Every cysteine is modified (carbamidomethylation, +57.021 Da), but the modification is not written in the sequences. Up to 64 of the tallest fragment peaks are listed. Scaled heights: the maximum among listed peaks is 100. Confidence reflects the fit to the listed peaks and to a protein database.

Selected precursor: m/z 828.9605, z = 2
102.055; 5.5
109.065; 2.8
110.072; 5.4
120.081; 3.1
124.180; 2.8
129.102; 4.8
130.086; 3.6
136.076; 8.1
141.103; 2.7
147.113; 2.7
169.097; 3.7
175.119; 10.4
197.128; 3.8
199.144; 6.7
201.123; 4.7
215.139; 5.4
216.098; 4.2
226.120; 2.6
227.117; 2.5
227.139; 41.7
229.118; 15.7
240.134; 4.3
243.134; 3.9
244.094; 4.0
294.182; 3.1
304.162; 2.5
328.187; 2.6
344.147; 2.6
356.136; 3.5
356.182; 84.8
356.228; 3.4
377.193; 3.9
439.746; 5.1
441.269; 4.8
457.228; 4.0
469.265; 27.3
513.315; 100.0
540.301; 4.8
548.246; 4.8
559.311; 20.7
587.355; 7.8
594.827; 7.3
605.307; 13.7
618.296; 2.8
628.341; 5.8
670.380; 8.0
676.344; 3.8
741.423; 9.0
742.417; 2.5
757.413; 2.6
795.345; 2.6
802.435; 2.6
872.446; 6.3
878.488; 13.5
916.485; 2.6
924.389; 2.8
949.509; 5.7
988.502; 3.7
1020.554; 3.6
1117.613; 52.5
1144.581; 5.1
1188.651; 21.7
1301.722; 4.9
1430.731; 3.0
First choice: [Formyl]-VVEIAPAAHLDPQLR (good, 85%)
PTMs: formylation on the N-terminus
Elemental formula: C74H121N21O22
Calculated mass: 1655.8995 Da
Mass error: +4.2 ppm
Cleavages seen: 11 of 14
Protein's organism: Homo sapiens
Observed mass: 1655.906 Da
Residues whose order the peaks leave open: V1-V2, P12-L14
Marked peaks: 175.119 y1; 513.315 y4; 628.341 y5; 741.423 y6; 878.488 y7; 439.746 y7^2; 949.509 y8; 1020.554 y9; 1117.613 y10; 559.311 y10^2; 1188.651 y11; 594.827 y11^2; 1301.722 y12; 227.139 b2; 356.182 b3; 469.265 b4; 540.301 b5; 916.485 b9; 1144.581 b11; 676.344 b13-18^2; 199.144 a2; 328.187 a3; 441.269 a4; 141.103 AP-28 internal; 169.097 AP internal; 201.123 VE-28 internal; 215.139 EI-28 internal; 226.120 PQ internal; 229.118 VE internal; 240.134 APA internal; 243.134 EI internal; 377.193 PAAH internal; 605.307 PAAHLD internal; 102.055 Imm-E; 110.072 Imm-H

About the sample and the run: The sample is from Homo sapiens. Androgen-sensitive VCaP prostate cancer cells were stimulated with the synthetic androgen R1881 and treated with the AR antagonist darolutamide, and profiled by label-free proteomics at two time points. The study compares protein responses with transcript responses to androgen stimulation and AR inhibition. Protease: trypsin. Instrument: Q Exactive Plus, HCD.